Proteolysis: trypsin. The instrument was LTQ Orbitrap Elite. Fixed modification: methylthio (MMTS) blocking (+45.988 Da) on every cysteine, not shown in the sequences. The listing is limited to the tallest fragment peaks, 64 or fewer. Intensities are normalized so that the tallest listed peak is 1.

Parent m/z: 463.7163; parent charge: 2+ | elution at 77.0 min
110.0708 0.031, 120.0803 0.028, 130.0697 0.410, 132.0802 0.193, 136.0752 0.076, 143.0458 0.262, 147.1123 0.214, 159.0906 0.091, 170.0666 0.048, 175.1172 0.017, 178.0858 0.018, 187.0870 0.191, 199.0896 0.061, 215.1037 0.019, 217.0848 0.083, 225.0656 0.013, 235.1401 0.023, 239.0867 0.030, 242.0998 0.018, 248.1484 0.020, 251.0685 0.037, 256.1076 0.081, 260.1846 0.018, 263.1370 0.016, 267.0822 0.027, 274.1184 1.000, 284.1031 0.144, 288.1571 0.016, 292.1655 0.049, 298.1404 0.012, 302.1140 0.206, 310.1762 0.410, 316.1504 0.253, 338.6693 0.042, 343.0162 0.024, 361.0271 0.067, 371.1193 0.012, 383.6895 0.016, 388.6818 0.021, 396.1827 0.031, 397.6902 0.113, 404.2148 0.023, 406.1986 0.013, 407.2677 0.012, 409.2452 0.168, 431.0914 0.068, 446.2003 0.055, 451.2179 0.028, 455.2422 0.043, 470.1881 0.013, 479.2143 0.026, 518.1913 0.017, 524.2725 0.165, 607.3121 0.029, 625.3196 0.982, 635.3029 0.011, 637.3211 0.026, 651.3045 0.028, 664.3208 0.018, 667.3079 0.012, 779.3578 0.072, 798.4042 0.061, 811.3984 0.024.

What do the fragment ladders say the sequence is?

The 2+ precursor at m/z 463.7163 corresponds to a neutral mass of 925.418 Da.

y ladder, starting at 19.018 for water plus a proton, read from the C-terminus:
y1 147.1123: +128.0945 = K
y2 310.1762: +163.0639 = Y
y3 409.2452: +99.0690 = V
y4 524.2725: +115.0273 = D
y5 625.3196: +101.0471 = T
y6 811.3984: +186.0788 = W
Final y -> MH+: 115.03 = D

Take a proton (1.007) as the start and read the b series from the N-terminus:
b2 302.1140: +301.1067 = perhaps D + W (order unknown)
b4 518.1913: +216.0773 = perhaps D + T, or E + S (order unknown)
Interval from the last b ion to the full peptide (MH+ less H2O): 390.22 = a gap, not read here

The matched peptide is DWTDVYK, calculated mass 925.418 Da.

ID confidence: 0.99
Assigned peaks: 147.1123 (y1) | 310.1762 (y2) | 409.2452 (y3) | 524.2725 (y4) | 625.3196 (y5) | 811.3984 (y6) | 406.1986 (y6++) | 302.1140 (b2) | 518.1913 (b4) | 292.1655 (y2-H2O) | 607.3121 (y5-H2O) | 397.6902 (y6-NH3++) | 284.1031 (b2-H2O) | 274.1184 (a2) | 215.1037 (int(DV)) | 263.1370 (int(VY)) | 298.1404 (int(TDV-H2O)) | 316.1504 (int(TDV)) | 479.2143 (int(TDVY)) | 136.0752 (imm Y) | 159.0906 (imm W)